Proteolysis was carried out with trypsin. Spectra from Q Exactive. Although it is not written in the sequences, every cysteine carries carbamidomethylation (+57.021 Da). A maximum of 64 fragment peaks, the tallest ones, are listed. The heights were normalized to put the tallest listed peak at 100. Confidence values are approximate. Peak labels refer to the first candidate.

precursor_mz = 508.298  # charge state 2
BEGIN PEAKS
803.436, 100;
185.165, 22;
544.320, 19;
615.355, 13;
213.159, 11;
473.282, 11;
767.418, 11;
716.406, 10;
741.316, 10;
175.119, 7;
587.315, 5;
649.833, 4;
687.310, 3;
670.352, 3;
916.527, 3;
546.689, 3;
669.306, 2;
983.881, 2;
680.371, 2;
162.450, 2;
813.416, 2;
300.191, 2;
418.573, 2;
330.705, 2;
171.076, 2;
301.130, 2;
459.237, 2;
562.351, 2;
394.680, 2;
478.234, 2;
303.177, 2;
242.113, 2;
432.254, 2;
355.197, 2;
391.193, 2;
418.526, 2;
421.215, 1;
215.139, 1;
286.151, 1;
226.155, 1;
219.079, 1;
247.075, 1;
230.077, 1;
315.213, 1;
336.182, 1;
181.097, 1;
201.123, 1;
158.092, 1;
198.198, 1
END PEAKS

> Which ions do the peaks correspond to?
175.119 (y(1)) | 303.177 (y(2)) | 473.282 (y(4)) | 544.320 (y(5)) | 615.355 (y(6)) | 716.406 (y(7)) | 803.436 (y(8)) | 916.527 (y(9)) | 213.159 (b(2)) | 300.191 (b(3)) | 158.092 (y(1)-NH3) | 286.151 (y(2)-NH3) | 185.165 (a(2)) | 201.123 (internal LS)

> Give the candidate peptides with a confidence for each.
VLSTAAGIQR (99%)

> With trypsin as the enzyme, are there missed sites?
Count: 0.

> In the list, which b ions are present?
b2 and b3.

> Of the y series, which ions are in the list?
y1, y2, y4, y5, y6, y7, y8 and y9.

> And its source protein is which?
Zinc finger protein 704-like isoform X1 (LOC113091844, A0A6P6NWZ7, Carassius auratus), residues 292 to 301; the same sequence is also encoded elsewhere (other genes: 1).